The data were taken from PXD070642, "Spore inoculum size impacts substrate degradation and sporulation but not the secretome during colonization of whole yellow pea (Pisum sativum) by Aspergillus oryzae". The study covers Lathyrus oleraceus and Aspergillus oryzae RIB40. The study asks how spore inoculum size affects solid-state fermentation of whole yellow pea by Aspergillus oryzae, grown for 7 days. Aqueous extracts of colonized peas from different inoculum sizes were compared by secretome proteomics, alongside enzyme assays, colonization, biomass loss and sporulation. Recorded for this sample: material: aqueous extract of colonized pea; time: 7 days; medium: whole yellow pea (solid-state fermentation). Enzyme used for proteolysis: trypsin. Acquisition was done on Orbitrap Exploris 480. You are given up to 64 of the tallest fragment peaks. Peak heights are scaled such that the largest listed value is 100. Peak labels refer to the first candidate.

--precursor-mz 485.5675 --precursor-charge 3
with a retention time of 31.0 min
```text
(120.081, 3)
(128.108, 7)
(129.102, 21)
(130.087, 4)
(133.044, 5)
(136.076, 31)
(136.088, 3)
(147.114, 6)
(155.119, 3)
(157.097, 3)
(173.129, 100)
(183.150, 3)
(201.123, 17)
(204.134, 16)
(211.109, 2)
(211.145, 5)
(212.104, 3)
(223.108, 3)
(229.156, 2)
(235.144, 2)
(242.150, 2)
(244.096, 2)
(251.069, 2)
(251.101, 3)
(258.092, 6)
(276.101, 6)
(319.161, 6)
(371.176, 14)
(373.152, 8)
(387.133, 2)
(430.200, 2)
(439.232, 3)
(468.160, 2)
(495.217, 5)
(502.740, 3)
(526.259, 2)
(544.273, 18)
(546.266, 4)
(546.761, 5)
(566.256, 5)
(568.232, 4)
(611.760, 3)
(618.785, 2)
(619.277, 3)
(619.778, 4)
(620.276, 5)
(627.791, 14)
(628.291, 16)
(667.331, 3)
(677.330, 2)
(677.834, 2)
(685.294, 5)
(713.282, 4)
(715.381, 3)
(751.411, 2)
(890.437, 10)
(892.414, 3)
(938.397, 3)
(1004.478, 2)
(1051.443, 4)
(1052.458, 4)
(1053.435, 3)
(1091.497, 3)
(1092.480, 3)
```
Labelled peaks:
* 147.114 = y1
* 204.134 = y2
* 566.256 = y5
* 890.437 = y8
* 1004.478 = y9
* 502.740 = y9++
* 1091.497 = y10
* 546.266 = y10++
* 627.791 = y11++
* 677.330 = y12++
* 201.123 = b2
* 129.102 = y1-H2O
* 130.087 = y1-NH3
* 618.785 = y11-H2O++
* 619.277 = y11-NH3++
* 173.129 = a2
* 183.150 = IP-CO internal
* 211.145 = IP internal
* 212.104 = NP internal
* 223.108 = YS-CO internal
* 251.101 = YS internal
* 439.232 = NPNI internal
* 136.076 = imm Y
* 619.778 = y11-NH3++ 13C
* 620.276 = y11-NH3++ 13C2
* 628.291 = y11++ 13C
* 677.834 = y12++ 13C
Match: TVYSNPNIPQDGK and a sodium ion in place of a proton (+21.982 Da), position not fixed by the fragments
Posterior probability: 90%
Lower-ranked matches: none found
Observed mass: 1453.681 Da